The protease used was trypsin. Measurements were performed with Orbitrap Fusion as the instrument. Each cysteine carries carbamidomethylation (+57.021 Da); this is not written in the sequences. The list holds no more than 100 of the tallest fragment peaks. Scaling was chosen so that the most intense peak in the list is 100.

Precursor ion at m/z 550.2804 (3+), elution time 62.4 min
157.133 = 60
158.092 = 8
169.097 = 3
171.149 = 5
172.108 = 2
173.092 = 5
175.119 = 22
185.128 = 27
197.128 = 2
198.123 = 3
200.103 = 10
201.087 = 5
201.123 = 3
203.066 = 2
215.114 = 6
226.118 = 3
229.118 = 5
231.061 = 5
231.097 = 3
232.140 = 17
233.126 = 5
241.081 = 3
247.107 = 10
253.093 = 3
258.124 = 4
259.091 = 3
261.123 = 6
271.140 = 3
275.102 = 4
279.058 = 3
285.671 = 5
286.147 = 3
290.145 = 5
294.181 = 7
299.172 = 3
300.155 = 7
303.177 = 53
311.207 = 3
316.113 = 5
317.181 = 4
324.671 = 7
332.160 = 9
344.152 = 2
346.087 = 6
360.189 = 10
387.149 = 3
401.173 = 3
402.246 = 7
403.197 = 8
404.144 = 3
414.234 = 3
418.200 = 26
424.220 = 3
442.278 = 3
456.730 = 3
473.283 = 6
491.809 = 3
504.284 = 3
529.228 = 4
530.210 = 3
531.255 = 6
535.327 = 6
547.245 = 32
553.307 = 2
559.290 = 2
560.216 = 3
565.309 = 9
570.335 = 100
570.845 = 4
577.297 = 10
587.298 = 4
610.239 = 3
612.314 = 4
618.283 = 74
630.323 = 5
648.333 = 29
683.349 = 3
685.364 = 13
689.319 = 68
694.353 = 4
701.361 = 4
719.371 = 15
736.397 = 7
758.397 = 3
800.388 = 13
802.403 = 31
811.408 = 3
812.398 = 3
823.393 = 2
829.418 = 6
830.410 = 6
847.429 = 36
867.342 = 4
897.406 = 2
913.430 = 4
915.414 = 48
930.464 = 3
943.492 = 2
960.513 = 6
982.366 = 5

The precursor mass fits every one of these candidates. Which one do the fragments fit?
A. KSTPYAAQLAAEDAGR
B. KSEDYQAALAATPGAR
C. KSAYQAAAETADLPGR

KSTPYAAQLAAEDAGR, labeled A.

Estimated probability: 99%
Assigned peaks:
175.119 y1
232.140 y2
303.177 y3
418.200 y4
547.245 y5
618.283 y6
689.319 y7
802.403 y8
930.464 y9
317.181 b3
414.234 b4
577.297 b5
648.333 b6
324.671 b6++
719.371 b7
360.189 b7++
847.429 b8
424.220 b8++
960.513 b9
158.092 y1-NH3
215.114 y2-NH3
286.147 y3-NH3
401.173 y4-NH3
913.430 y9-NH3
456.730 y9-H2O++
198.123 b2-H2O
299.172 b3-H2O
300.155 b3-NH3
559.290 b5-H2O
630.323 b6-H2O
701.361 b7-H2O
829.418 b8-H2O
830.410 b8-NH3
943.492 b9-NH3
172.108 internal AQ-CO
173.092 internal AE-CO
200.103 internal AQ
201.087 internal AE
233.126 internal PY-CO
261.123 internal PY
271.140 internal AAQ
316.113 internal AED
332.160 internal PYA
387.149 internal AAED
403.197 internal PYAA
531.255 internal PYAAQ
Likely interfering peptide: ALDDDPAGIGR (2+), giving b2 185.128, y4 402.246, y5 473.283, b5 530.210, y6 570.335, y7 685.364, y8 800.388, y9 915.414